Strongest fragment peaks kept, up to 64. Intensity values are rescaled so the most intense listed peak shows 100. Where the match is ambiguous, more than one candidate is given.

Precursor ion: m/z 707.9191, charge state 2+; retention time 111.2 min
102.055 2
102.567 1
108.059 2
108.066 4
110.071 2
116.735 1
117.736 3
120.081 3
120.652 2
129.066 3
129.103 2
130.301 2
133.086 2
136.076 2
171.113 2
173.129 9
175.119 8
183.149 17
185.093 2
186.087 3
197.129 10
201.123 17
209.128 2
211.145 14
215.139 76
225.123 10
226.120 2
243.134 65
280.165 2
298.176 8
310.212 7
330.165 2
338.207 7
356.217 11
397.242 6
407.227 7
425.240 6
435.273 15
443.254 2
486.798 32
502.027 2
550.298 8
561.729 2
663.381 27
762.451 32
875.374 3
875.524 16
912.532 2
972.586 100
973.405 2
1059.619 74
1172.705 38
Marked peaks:
- 175.12: y1
- 435.27: y3
- 550.30: y4
- 663.38: y5
- 762.45: y6
- 972.59: y8
- 486.80: y8(2+)
- 1059.62: y9
- 1172.71: y10
- 243.13: b2
- 356.22: b3
- 443.25: b4
- 225.12: b2-H2O
- 338.21: b3-H2O
- 425.24: b4-H2O
- 102.06: a1
- 215.14: a2
- 173.13: internal IS-CO
- 183.15: internal PL-CO
- 185.09: internal SP
- 201.12: internal IS
- 211.15: internal PL
- 280.17: internal ISP-H2O
- 298.18: internal ISP
- 310.21: internal PLV
- 397.24: internal SPLV
- 120.08: Imm-F
Top candidate: EIISPLVLDFLR
Probability correct: 0.99
Elemental formula: C67H111N15O18 | Explained intensity: 88% | Bonds covered: 8 of 11 | Source protein: Transcriptional regulator, LysR family (Pden_4575, A1BAU4) | Neutral mass: 1413.824 Da | Residues whose order the peaks leave open: E1-I2, P5-L6, F10-L11

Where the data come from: Species: Paracoccus denitrificans SD1. Cell pellets lysed in detergent with heat and sonication, reduced (TCEP), alkylated (iodoacetamide), SP3 cleanup and tryptic digest, C18 desalting; nanoLC C18 reversed-phase, Orbitrap, data-independent acquisition. Enzymatic digestion was performed using trypsin. MS/MS on Orbitrap Exploris 480, fragmentation by HCD.